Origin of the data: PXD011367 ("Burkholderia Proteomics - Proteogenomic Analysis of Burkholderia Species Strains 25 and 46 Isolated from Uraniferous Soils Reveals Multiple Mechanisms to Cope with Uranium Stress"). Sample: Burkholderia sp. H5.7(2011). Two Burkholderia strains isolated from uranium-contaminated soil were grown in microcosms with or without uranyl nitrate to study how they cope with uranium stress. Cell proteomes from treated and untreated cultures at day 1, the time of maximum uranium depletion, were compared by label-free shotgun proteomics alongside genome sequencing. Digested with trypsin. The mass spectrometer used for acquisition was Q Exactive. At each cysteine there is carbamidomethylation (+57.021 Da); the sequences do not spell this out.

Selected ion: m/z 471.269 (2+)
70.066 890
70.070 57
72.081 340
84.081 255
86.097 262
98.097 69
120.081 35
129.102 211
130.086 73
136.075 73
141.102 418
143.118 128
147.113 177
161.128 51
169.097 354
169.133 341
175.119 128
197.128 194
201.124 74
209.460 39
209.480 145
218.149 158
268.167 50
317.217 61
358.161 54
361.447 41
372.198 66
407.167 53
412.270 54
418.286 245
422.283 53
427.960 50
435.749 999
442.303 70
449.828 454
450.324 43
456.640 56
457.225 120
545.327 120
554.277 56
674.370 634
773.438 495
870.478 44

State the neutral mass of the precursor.
The neutral mass is 940.523 Da, from (m/z − 1.00728) × 2.

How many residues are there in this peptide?
9 residues long.

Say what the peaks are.
147.113 = y1 +K | 218.149 = y2 +A | 317.217 = y3 +V | 545.327 = y5 +EV | 674.370 = y6 +E | 773.438 = y7 +V | 435.749 = y8 2+ +P | 169.097 = b2 +AP | 268.167 = b3 +V | 129.102 = y1-H2O | 130.086 = y1-NH3 | 201.124 = y2-NH3 | 141.102 = a2 | 169.133 = int. PV-CO | 197.128 = int. PV | 358.161 = int. VEE | 457.225 = int. VEEV | 554.277 = int. PVEEV | 70.066 = immonium P | 72.081 = immonium V | 84.081 = immonium K-NH3

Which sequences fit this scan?
1) APVEEVVAK 0.99

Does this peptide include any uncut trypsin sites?
Missed sites: 0.

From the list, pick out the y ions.
y1, y2, y3, y5, y6, y7 and y8.

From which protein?
DNA gyrase subunit B (gyrB, A0AAE8NJD7, Burkholderia cepacia), residues 371 to 379; number of other genes with the same peptide: 2.

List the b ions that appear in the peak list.
b2 and b3.